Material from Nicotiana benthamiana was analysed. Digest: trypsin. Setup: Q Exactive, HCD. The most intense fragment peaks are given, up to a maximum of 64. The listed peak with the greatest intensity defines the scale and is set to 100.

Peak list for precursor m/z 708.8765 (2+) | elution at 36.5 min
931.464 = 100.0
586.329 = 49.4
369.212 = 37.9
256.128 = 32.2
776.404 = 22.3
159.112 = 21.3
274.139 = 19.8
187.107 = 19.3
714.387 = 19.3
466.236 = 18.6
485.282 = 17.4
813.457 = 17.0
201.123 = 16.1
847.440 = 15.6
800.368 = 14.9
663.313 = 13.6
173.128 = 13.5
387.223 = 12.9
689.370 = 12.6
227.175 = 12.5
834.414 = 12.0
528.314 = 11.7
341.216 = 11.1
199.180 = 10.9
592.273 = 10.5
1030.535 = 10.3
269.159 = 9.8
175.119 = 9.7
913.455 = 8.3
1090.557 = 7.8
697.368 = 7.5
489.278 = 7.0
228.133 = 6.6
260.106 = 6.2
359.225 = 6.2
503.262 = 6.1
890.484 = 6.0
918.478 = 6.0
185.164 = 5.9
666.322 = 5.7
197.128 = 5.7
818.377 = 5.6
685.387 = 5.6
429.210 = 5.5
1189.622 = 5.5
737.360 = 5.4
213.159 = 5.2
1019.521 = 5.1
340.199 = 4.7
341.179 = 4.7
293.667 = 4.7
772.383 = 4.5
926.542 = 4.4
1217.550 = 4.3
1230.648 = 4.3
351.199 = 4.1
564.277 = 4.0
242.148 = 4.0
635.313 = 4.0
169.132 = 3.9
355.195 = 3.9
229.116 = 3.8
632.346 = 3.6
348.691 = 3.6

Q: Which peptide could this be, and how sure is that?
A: {"SVSIVPPAYYAHL": "confident"}

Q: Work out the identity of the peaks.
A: 159.11 a2, 169.13 int(VP-CO), 173.13 int(SI-CO), 185.16 int(IV-CO), 187.11 b2, 197.13 int(VP), 201.12 int(SI), 213.16 int(IV), 256.13 b3-H2O, 269.16 y2, 274.14 b3, 340.20 y3, 359.23 a4, 369.21 b4-H2O, 387.22 b4, 429.21 int(PPAY), 466.24 y8(2+), 503.26 y4, 592.27 int(PPAYY), 663.31 int(PPAYYA), 666.32 y5, 737.36 y6, 834.41 y7, 931.46 y8, 1030.54 y9, 1230.65 y11